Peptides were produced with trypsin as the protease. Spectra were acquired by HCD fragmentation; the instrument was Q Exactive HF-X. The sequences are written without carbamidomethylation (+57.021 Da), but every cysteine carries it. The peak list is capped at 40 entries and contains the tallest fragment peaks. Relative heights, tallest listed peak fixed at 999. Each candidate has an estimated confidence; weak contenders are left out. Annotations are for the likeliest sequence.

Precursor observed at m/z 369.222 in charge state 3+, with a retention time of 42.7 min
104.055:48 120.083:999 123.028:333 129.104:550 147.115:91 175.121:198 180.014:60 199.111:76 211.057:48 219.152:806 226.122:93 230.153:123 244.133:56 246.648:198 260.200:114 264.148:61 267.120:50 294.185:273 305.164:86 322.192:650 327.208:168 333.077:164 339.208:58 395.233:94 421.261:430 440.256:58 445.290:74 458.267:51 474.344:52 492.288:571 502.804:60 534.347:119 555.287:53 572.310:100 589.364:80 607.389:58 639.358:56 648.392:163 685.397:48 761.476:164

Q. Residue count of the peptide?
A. A total of 9 residues.

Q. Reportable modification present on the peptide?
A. Nope.

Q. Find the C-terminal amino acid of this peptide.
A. Arginine, symbol R.

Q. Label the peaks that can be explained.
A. [(175.121, "y1"), (322.192, "y2"), (421.261, "y3"), (534.347, "y4"), (648.392, "y5"), (761.476, "y6"), (445.290, "y7^2"), (502.804, "y8^2"), (458.267, "b4"), (572.310, "b5"), (685.397, "b6"), (305.164, "y2-NH3"), (440.256, "b4-H2O"), (555.287, "b5-NH3"), (244.133, "internal DK"), (327.208, "internal NLV"), (120.083, "immonium F")]

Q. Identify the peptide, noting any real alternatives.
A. TDKLNLVFR
Assignment confidence: 99%

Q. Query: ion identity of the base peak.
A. You are looking at immonium F at m/z 120.083, which corresponds to the immonium ion of phenylalanine.